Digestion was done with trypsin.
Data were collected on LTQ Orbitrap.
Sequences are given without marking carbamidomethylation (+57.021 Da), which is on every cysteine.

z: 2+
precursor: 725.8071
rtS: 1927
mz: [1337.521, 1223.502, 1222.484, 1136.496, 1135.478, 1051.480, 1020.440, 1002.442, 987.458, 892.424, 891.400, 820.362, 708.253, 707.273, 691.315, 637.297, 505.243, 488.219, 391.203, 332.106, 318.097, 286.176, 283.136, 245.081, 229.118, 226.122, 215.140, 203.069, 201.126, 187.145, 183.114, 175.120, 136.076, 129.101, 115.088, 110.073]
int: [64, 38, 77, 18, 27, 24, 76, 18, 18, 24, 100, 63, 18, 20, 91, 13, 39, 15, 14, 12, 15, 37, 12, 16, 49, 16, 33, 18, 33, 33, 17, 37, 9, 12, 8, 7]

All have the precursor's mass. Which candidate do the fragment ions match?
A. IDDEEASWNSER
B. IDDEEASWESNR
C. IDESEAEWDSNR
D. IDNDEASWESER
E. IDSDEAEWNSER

E, peptide IDSDEAEWNSER.

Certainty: 0.99
Identified fragments: 891.400 y7, 691.315 y5, 1222.484 y10, 1020.440 y8, 1337.521 y11, 820.362 y6, 229.118 b2, 505.243 y4, 175.120 y1, 201.126 a2, 1135.478 y9, 1002.442 y8-H2O, 203.069 internal DS, 488.219 y4-NH3